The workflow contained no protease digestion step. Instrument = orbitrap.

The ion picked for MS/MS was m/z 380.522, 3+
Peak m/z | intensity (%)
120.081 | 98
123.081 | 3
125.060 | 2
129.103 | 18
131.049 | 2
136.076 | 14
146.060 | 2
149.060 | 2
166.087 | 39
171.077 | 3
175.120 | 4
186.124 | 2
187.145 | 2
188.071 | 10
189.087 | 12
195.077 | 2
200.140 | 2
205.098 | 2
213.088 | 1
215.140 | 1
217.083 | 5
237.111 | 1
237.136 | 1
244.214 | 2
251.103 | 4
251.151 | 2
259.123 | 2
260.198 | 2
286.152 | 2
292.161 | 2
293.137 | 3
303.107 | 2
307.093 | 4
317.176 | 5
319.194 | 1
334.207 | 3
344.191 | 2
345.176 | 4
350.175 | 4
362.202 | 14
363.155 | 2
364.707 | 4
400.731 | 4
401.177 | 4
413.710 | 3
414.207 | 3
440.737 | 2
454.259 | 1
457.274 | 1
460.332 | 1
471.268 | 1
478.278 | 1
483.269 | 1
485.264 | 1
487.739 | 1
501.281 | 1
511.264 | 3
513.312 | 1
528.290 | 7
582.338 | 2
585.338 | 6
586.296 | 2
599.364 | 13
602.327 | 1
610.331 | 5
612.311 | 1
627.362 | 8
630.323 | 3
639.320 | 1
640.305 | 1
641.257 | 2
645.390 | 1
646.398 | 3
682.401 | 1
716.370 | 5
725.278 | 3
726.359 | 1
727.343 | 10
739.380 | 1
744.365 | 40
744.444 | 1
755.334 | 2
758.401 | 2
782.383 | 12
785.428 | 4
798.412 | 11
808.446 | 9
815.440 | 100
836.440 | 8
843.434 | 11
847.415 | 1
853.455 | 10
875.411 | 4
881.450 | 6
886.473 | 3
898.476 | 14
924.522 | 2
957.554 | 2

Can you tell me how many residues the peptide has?
9 residues in total.

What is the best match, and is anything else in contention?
{"SEKRENVMF": "almost certain"}

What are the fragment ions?
  815.440 a7
  120.081 F immonium
  744.365 b6
  166.087 y1
  189.087 a2
  843.434 b7
  727.343 b6-NH3
  528.290 int KREN
  217.083 b2
  716.370 a6
  345.176 b3
  630.323 b5
  413.710 b7-NH3²⁺
  501.281 b4
  612.311 b5-H2O
  726.359 b6-H2O
  602.327 a5
  483.269 b4-H2O
  487.739 b8²⁺

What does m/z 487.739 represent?
At m/z 487.739: b8²⁺, corresponding to the first 8 residues (SEKRENVM), charge 2+.

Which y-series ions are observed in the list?
y1.